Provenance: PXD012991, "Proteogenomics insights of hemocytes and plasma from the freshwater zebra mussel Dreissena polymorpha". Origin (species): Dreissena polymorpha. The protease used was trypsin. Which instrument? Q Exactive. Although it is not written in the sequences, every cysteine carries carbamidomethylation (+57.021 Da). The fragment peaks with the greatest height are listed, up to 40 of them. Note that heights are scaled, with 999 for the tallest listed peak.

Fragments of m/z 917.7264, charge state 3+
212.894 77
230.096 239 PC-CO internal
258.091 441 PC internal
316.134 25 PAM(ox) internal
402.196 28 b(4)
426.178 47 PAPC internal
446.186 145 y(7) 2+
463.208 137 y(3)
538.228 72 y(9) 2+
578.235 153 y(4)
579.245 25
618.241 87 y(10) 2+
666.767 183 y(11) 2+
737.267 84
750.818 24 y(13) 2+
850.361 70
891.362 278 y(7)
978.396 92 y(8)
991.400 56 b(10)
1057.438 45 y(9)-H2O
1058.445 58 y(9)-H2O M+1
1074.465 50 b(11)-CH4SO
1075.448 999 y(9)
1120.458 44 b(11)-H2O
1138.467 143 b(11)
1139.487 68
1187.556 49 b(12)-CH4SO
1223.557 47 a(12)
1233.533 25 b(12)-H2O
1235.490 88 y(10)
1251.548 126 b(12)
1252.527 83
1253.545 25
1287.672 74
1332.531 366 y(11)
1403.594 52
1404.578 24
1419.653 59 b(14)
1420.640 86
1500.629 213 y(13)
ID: DGKTPAM(ox)CGGFIPAPCPSPTDDCQR (99%)
Formula: C112H175N33O40S4; Calculated monoisotopic mass: 2750.1557 Da; Precursor error: +0.6 ppm; Cleavages seen: 11 of 24; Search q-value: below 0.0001; Protein: Uncharacterized protein (DPMN_108061, A0A9D4K816)